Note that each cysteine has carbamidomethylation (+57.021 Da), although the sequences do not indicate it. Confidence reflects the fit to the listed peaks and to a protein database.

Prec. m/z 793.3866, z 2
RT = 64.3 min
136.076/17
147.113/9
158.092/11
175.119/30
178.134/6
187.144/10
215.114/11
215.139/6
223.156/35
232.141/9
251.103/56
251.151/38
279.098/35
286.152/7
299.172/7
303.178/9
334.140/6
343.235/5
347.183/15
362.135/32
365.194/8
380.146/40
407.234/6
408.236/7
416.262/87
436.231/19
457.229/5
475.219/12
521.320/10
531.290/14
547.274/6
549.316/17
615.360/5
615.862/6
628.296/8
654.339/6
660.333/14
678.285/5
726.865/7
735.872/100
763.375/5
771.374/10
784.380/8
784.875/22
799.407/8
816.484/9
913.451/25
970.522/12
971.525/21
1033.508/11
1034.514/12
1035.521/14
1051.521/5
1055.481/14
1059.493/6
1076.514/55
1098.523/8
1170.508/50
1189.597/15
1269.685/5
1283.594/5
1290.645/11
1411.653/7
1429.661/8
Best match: DYTIYNREDLAGR
Certainty: 0.99
Modifications: none | Molecular formula: C68H104N20O24 | Calculated mass: 1584.7532 Da | Neutral mass: 1584.759 Da
What each peak is: 136.076 -> imm Y; 158.092 -> y1-17; 175.119 -> y1; 187.144 -> int TI-28; 215.114 -> y2-17; 215.139 -> int TI; 232.141 -> y2; 251.103 -> a2; 279.098 -> b2; 286.152 -> y3-17; 303.178 -> y3; 362.135 -> b3-18; 380.146 -> b3; 416.262 -> y4; 457.229 -> y8-17^2; 475.219 -> b4-18; 531.290 -> y5; 547.274 -> y9^2; 654.339 -> y11^2; 660.333 -> y6; 726.865 -> y12-18^2; 735.872 -> y12^2; 784.380 -> p-18^2; 784.875 -> p-17^2; 799.407 -> y7-17; 913.451 -> y8-17; 1055.481 -> b8; 1076.514 -> y9-17; 1170.508 -> b9; 1189.597 -> y10-17; 1283.594 -> b10; 1290.645 -> y11-17; 1411.653 -> b12
Likely interfering peptide: HLNALPETSNVM[Oxidation]LK [z=2] - 147.113 -> y1; 251.151 -> b2; 365.194 -> b3; 407.234 -> y3; 436.231 -> b4; 549.316 -> b5; 1034.514 -> y9

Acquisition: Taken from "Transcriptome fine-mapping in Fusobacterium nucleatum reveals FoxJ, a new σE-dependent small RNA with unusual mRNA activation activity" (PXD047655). Sampled organism(s): Fusobacterium nucleatum subsp. nucleatum ATCC 23726. Sample details: strain: ATCC 23726; material: cells; genome: NZ_CP028109.1. The proteins had been digested by trypsin. Spectra were acquired by HCD fragmentation; the instrument was Orbitrap Fusion.